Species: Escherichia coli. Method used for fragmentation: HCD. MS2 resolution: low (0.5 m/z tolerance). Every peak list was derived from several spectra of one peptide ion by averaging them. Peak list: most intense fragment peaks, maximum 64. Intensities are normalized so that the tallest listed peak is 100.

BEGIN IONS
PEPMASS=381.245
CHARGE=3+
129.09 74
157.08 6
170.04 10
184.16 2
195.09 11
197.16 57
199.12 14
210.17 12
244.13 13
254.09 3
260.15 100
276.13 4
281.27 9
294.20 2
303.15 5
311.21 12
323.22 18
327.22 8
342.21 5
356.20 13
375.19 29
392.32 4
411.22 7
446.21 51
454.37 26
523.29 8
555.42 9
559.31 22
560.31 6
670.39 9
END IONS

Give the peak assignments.
260.15 → y2
129.09 → y1-H2O
446.21 → y4
375.19 → y3
454.37 → b4
559.31 → y5
323.22 → b3-H2O
210.17 → b2-H2O
670.39 → y6-H2O
560.31 → y5 isotope
392.32 → y7-H2O++

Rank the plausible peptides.
KVLLEIADLK
ID confidence: 99%

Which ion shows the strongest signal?
The annotation at m/z 260.15 is y2, which stands for the last 2 residues (LK), charge 1+.